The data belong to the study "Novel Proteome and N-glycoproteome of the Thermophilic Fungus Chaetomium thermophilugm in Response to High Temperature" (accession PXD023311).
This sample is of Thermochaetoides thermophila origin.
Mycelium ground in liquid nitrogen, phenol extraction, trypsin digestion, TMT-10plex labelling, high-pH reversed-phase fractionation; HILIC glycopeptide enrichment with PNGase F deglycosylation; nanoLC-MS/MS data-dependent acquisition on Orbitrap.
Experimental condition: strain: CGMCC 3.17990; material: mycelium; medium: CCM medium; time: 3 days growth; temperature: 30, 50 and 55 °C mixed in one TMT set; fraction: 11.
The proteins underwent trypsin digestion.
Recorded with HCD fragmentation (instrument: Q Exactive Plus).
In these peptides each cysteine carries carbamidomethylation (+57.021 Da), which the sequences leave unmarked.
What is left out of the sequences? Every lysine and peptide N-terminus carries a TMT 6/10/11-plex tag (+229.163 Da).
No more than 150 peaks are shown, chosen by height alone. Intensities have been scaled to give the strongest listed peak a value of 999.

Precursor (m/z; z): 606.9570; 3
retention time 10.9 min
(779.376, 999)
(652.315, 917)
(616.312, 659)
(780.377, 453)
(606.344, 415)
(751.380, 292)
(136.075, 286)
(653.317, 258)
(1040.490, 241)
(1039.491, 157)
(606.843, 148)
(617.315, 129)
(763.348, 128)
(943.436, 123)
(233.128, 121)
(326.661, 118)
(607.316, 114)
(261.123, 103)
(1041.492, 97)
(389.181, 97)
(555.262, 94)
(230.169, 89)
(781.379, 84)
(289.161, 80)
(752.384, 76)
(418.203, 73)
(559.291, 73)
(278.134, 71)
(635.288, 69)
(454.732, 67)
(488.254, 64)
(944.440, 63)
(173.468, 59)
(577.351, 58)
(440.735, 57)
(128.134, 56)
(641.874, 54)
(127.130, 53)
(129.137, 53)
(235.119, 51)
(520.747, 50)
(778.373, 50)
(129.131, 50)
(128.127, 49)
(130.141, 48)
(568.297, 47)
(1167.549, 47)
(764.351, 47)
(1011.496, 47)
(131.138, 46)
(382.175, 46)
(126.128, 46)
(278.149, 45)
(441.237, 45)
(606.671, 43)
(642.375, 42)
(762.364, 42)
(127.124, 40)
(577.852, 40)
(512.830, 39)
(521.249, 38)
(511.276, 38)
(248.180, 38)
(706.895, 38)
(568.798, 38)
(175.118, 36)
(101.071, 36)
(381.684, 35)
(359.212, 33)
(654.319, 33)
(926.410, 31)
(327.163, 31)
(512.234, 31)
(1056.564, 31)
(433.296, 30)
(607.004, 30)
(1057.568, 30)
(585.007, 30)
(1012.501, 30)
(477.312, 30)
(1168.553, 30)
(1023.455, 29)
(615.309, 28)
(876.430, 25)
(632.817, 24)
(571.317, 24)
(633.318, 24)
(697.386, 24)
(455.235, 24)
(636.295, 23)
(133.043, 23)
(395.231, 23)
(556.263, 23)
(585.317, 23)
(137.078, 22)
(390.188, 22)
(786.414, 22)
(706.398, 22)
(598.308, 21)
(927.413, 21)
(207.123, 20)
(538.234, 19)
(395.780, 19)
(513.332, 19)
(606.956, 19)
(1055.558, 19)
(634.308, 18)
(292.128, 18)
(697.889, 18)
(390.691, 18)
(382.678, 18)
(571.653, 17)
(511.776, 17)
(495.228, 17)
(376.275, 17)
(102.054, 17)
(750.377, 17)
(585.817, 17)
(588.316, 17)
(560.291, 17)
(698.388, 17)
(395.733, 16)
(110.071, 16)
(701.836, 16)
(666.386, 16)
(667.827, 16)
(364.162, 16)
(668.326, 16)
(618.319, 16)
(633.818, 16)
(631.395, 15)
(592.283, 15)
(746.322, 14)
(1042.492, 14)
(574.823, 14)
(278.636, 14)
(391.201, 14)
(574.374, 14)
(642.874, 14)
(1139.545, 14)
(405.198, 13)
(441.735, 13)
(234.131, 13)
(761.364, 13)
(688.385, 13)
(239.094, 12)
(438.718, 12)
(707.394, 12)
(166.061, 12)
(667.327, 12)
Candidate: EEAGYPYQPHENR (prob. 99%)
Intensity explained: 76%
Protein: Trehalose synthase-like protein (CTHT_0019540, G0S338)
Location: 987-999
Organism: Chaetomium thermophilum
Observed mass: 1817.849 Da
Residues whose order the peaks leave open: none
Identified fragments: {"101.071": "imm(Q)", "102.054": "imm(E)", "110.071": "imm(H)", "126.128": "reporter", "127.124": "reporter", "127.130": "reporter", "128.127": "reporter", "128.134": "reporter", "129.131": "reporter", "129.137": "reporter", "130.141": "reporter", "131.138": "reporter", "136.075": "imm(Y)", "137.078": "imm(Y) isotope", "175.118": "y1", "207.123": "int. PH-CO", "230.169": "intact tag", "233.128": "int. YP-CO", "234.131": "int. YP-CO isotope", "235.119": "int. PH", "261.123": "int. YP", "278.134": "y4^2", "278.636": "y4^2 isotope", "289.161": "y2", "292.128": "int. YQ", "326.661": "y5^2", "327.163": "y5^2 isotope", "359.212": "b1", "364.162": "int. PHE", "381.684": "y6-H2O^2", "382.175": "y6-NH3^2", "382.678": "y6-NH3^2 isotope", "389.181": "int. PYQ", "390.188": "int. PYQ isotope", "418.203": "y3", "488.254": "b2", "512.234": "y8-NH3^2", "520.747": "y8^2", "521.249": "y8^2 isotope", "538.234": "y4-NH3", "555.262": "y4", "556.263": "y4 isotope", "559.291": "b3", "560.291": "b3 isotope", "588.316": "a4", "598.308": "b4-H2O", "606.956": "precursor^3", "616.312": "b4", "617.315": "b4 isotope", "618.319": "b4 2nd isotope", "634.308": "y5-H2O", "635.288": "y5-NH3", "636.295": "y5-NH3 isotope", "652.315": "y5", "653.317": "y5 isotope", "654.319": "y5 2nd isotope", "751.380": "a5", "752.384": "a5 isotope", "761.364": "b5-H2O", "762.364": "y6-H2O", "763.348": "y6-NH3", "764.351": "y6-NH3 isotope", "779.376": "b5", "780.377": "b5 isotope", "781.379": "b5 2nd isotope", "876.430": "b6", "926.410": "y7-NH3", "927.413": "y7-NH3 isotope", "943.436": "y7", "944.440": "y7 isotope", "1011.496": "a7", "1012.501": "a7 isotope", "1023.455": "y8-NH3", "1039.491": "b7", "1040.490": "y8", "1041.492": "y8 isotope", "1042.492": "y8 2nd isotope", "1167.549": "b8", "1168.553": "b8 isotope"}